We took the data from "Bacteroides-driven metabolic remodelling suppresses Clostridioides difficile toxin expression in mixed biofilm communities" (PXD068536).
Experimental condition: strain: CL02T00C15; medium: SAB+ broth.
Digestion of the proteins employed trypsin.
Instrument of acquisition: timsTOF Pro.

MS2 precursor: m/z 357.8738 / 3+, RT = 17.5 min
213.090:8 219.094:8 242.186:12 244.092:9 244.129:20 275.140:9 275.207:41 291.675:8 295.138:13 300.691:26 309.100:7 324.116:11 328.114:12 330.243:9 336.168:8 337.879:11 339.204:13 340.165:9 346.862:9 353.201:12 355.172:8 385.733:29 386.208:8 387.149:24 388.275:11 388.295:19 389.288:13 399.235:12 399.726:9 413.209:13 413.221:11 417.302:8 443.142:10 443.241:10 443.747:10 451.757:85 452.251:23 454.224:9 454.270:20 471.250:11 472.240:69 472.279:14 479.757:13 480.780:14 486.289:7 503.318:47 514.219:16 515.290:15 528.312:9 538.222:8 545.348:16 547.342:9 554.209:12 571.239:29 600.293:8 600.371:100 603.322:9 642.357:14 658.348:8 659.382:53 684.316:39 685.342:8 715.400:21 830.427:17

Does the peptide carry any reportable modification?
None to report.

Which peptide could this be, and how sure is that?
1) LKDDPDLKK | 99%

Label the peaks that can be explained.
* 275.207 = y2
* 388.295 = y3
* 503.318 = y4
* 600.371 = y5
* 300.691 = y5^2
* 715.400 = y6
* 830.427 = y7
* 479.757 = y8^2
* 242.186 = b2
* 472.240 = b4
* 684.316 = b6
* 486.289 = y4-17
* 471.250 = y8-17^2
* 339.204 = b3-18
* 454.224 = b4-18
* 328.114 = int(DDP)
* 443.142 = int(DDPD)

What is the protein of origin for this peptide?
PDZ domain-containing protein (FSA04_19085, A0A5C6KLB8), residues 537 to 545 (shared; other genes: 3).

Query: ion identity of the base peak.
Ion: y5. m/z: 600.371. Corresponds to the last 5 residues (PDLKK), charge 1+.